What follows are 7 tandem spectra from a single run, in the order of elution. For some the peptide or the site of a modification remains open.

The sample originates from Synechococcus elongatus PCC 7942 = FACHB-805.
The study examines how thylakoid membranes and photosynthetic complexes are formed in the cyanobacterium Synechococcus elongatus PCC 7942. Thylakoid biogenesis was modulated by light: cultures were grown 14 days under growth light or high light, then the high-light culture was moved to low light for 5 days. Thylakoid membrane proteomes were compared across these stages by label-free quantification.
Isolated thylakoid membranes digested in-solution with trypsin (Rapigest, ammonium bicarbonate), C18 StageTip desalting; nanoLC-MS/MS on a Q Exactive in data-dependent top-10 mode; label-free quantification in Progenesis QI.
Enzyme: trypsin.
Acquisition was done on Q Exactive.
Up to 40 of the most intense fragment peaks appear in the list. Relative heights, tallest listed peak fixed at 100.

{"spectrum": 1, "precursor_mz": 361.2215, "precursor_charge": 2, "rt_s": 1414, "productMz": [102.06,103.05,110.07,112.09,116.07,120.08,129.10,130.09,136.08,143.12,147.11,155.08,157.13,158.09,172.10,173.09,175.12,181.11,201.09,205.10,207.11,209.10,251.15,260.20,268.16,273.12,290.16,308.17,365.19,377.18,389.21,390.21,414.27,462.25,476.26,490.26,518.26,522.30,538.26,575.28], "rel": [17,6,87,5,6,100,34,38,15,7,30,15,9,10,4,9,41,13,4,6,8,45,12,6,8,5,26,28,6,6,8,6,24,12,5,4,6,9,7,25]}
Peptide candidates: no peptide assigned

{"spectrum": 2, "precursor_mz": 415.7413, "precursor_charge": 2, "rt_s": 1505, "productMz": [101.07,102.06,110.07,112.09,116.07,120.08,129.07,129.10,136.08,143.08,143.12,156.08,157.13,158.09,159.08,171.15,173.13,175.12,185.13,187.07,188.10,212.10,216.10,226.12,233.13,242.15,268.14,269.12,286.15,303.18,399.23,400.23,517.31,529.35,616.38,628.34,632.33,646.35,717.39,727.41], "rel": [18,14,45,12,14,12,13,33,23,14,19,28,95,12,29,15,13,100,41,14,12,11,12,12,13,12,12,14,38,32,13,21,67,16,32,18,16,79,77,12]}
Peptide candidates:
1) LAETLQR (strong, 90%)
Ion assignments:
mz,ion
101.07,Imm-Q
102.06,Imm-E
112.09,Imm-R-NH3
157.13,a_2
158.09,y_1-NH3
175.12,y_1
185.13,b_2
242.15,internal LQ
286.15,y_2-NH3
303.18,y_2
399.23,y_3-NH3
517.31,y_4
628.34,y_5-H2O
646.35,y_5
717.39,y_6

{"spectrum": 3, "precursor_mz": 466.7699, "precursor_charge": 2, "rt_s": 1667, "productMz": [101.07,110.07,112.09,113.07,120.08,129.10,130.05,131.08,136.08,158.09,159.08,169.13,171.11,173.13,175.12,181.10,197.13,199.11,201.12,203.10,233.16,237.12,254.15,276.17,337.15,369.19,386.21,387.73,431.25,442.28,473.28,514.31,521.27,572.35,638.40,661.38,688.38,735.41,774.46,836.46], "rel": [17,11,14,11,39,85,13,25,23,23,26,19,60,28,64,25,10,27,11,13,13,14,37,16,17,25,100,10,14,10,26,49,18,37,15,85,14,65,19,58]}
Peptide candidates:
1) ASLFKPNR (very strong, 98%)
Ion assignments:
mz,ion
112.09,Imm-R-NH3
120.08,Imm-F
131.08,a_2
158.09,y_1-NH3
159.08,b_2
173.13,internal SL-CO
175.12,y_1
201.12,internal SL
254.15,b_3-H2O
276.17,internal FK
369.19,y_3-NH3
386.21,y_3
387.73,y_6++
431.25,y_7++
514.31,y_4
661.38,y_5
774.46,y_6

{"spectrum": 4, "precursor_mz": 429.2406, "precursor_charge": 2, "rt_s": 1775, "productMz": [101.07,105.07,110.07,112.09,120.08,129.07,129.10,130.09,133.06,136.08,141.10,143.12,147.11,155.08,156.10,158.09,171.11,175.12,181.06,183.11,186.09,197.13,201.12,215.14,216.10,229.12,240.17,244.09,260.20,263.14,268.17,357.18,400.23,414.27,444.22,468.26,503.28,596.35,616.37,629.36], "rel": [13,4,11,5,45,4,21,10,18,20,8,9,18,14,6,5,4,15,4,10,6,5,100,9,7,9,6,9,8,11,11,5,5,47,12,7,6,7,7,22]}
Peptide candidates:
1) DLSQPGIK (moderate, 70%)
Ion assignments:
mz,ion
101.07,Imm-Q
129.10,y_1-H2O
130.09,y_1-NH3
147.11,y_1
201.12,a_2
229.12,b_2
260.20,y_2
268.17,internal PGI
414.27,y_4
629.36,y_6

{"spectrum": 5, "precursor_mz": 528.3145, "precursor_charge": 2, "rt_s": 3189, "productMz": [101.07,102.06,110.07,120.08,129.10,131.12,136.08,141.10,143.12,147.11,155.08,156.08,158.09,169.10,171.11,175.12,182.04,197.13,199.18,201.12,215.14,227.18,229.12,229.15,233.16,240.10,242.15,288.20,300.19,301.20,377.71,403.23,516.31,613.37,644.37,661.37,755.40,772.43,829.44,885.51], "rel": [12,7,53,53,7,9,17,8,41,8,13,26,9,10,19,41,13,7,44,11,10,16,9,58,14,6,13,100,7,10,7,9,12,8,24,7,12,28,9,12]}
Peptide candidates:
1) LGLQLQDLR (weak, 45%)
2) LGQLLQDLR (very weak, 30%)
Two adjacent residues could be the other way round.
Ion assignments, taking the likeliest candidate:
mz,ion
101.07,Imm-Q
143.12,a_2
158.09,y_1-NH3
171.11,b_2
175.12,y_1
288.20,y_2
377.71,y_6-H2O++
403.23,y_3
644.37,y_5
755.40,y_6-NH3
772.43,y_6
885.51,y_7

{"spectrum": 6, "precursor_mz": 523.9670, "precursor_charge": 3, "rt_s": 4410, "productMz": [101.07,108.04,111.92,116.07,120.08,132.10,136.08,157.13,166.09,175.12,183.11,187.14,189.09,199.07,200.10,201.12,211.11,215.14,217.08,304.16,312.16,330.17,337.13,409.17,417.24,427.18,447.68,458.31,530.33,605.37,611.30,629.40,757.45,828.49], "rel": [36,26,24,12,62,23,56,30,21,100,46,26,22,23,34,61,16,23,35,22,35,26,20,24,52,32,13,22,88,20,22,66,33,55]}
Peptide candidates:
1) EVDTIAIAQVLLER (very strong, 99%)
Ion assignments:
mz,ion
101.07,Imm-Q
175.12,y_1
187.14,internal TI-CO
189.09,internal DT-CO
199.07,internal DT-H2O
200.10,internal AQ
201.12,a_2
211.11,b_2-H2O
215.14,internal TI
217.08,internal DT
304.16,y_2
312.16,internal DTI-H2O
330.17,internal DTI
417.24,y_3
427.18,b_4-H2O
530.33,y_4
611.30,b_6-H2O
629.40,y_5
757.45,y_6
828.49,y_7

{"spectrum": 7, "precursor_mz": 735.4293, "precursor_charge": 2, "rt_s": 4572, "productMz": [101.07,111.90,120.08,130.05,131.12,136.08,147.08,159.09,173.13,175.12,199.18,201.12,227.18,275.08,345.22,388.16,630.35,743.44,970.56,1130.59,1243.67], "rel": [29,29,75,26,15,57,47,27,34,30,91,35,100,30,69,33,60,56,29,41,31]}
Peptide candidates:
1) ILLC(+57.02)NLLGIDLGR (very strong, 99%)
Ion assignments:
mz,ion
175.12,y_1
199.18,a_2
227.18,b_2
275.08,internal C(+57.02)N
345.22,y_3
388.16,internal LC(+57.02)N
630.35,y_6
743.44,y_7
970.56,y_9
1130.59,y_10
1243.67,y_11